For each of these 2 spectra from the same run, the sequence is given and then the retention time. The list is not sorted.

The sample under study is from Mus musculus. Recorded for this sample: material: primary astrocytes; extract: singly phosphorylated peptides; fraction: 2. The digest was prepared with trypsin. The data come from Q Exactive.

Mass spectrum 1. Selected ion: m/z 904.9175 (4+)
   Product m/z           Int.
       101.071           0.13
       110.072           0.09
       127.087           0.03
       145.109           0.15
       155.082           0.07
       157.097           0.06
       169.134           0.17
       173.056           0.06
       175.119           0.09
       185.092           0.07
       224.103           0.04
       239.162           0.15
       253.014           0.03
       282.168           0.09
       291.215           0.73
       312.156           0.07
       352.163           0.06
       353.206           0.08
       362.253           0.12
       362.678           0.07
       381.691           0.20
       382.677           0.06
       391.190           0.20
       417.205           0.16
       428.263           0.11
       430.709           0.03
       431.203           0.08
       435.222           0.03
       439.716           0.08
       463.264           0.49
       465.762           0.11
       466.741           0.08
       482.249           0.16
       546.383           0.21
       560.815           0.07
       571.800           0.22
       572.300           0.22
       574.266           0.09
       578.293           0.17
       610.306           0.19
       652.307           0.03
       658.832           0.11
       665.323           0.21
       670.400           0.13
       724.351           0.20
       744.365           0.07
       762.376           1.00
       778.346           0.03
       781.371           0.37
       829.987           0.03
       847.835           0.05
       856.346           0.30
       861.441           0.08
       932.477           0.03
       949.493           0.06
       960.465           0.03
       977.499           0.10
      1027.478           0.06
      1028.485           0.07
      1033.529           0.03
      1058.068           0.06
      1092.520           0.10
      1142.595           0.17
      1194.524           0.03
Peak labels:
* 291.215 = y1 +K[iTRAQ4plex]
* 463.264 = y3 +GD
* 578.293 = y4 +D
* 665.323 = y5 +S
* 762.376 = y6 +P
* 381.691 = y6++
* 861.441 = y7 +V
* 932.477 = y8 +A
* 466.741 = y8++
* 1033.529 = y9 +T
* 1027.478 = y20++
* 282.168 = b1 +[iTRAQ4plex]-H
* 353.206 = b2 +A
* 482.249 = b3 +E
* 610.306 = b4 +Q
* 724.351 = b5 +N
* 362.678 = b5++
* 781.371 = b6 +G
* 391.190 = b6++
* 439.716 = b7++ +P
* 977.499 = b8 +V
* 1092.520 = b9 +D
* 744.365 = y6-H2O
* 382.677 = b6-NH3++
* 430.709 = b7-H2O++
* 431.203 = b7-NH3++
* 960.465 = b8-NH3
* 949.493 = a8
* 127.087 = GP-CO internal
* 155.082 = GP internal
* 157.097 = PS-CO internal
* 173.056 = DG internal
* 185.092 = PS internal
* 312.156 = PVD internal
* 101.071 = imm. Q
* 110.072 = imm. H
* 145.109 = intact tag
Likeliest peptide: [iTRAQ4plex]-HAEQNGPVDGQGDNPGSQAAEHGADTAVPSDGDK[iTRAQ4plex], confident
Retention time: 64.5 min

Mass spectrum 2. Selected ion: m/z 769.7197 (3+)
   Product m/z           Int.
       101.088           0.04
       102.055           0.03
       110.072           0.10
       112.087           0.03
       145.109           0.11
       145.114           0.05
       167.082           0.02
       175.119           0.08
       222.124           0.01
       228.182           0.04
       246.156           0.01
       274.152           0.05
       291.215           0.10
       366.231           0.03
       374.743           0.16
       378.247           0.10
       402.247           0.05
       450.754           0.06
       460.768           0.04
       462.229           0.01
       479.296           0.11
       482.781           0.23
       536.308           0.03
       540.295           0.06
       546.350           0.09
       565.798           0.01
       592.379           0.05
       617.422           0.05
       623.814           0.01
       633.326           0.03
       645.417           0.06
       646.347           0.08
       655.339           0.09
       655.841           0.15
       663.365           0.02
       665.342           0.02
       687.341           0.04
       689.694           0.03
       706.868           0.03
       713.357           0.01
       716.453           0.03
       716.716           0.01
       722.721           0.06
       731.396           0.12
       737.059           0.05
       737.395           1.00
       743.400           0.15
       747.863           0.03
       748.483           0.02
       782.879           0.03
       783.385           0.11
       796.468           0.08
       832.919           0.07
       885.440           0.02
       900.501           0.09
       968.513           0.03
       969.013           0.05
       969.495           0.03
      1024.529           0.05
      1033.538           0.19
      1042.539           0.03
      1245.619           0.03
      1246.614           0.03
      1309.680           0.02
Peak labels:
* 291.215 = y1 +K[iTRAQ4plex]
* 378.247 = y2 +S
* 479.296 = y3 +T
* 592.379 = y4 +I
* 748.483 = y5 +R
* 374.743 = y5++
* 482.781 = y7++ +TD
* 540.295 = y8++ +D
* 1309.680 = y10 +TE
* 655.339 = y10++
* 274.152 = b1 +[iTRAQ4plex]-E
* 546.350 = b2 +K[iTRAQ4plex]
* 645.417 = b3 +V
* 716.453 = b4 +A
* 366.231 = y5-NH3++
* 782.879 = y13-H3PO4++
* 968.513 = y15-H3PO4++
* 900.501 = b6-H3PO4
* 450.754 = b6-H3PO4++
* 565.798 = b8-H3PO4++
* 1245.619 = b9-H3PO4
* 246.156 = a1
* 617.422 = a3
* 737.059 = p-H3PO4+++
* 102.055 = imm. E
* 112.087 = imm. R-NH3
* 145.109 = intact tag
* 969.013 = y15-H3PO4++ isotope
* 1246.614 = b9-H3PO4 isotope
Likeliest peptide: [iTRAQ4plex]-EK[iTRAQ4plex]VAS[Phospho]DTEDTDRITSK[iTRAQ4plex], confident
Retention time: 59.7 min